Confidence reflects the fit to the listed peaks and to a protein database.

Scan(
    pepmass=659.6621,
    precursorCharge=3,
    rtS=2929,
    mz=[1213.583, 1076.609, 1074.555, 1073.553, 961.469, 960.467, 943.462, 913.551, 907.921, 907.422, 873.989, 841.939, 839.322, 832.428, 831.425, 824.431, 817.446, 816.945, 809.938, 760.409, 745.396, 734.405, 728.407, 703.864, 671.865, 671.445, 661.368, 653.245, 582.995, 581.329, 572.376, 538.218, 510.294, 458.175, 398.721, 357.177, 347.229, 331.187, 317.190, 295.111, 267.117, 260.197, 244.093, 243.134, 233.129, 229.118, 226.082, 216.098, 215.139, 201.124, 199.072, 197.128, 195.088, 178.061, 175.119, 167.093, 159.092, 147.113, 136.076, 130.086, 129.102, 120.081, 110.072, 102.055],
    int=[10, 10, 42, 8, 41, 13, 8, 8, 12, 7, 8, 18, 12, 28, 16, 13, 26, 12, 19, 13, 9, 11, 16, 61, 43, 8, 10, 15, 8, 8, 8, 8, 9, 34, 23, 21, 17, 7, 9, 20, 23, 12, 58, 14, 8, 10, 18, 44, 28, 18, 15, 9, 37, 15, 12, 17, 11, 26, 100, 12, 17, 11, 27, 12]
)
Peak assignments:
- 175.119: y(1) +R
- 703.864: y(12)++
- 760.409: y(13)++ +I
- 841.939: y(14)++ +Y
- 295.111: b(2) +M[Oxidation]F
- 458.175: b(3) +Y
- 671.865: y(12)-CH4SO++
- 728.407: y(13)-CH4SO++
- 809.938: y(14)-CH4SO++
- 267.117: a(2)
- 120.081: immonium F
- 136.076: immonium Y
Suggested sequence: M[Oxidation]FYIPQRPYM[Oxidation]SVGSLR
Est. probability: 90%
Other possibilities: none found
Modifications: oxidation on M1 and oxidation on M10; Calculated monoisotopic mass: 1975.9648 Da; Explained intensity: 30%; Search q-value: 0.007; From protein: ATP-binding cassette sub-family D member 1 (Abcd1, P48410); Residues: 539-554; Order not fixed by the main ion series: M1-F2, P5-L15
Further peaks fit a co-eluting peptide: EIYNQVNVVLK, 2+, precursor 659.87. Ions: y(1) 147.113, b(2) 243.134, y(2) 260.197, y(5) 572.376, y(6) 671.445, y(8) 913.551, y(9) 1076.609

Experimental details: Biological source: Mus musculus. The protease here was trypsin. These are HCD spectra acquired on Q Exactive HF.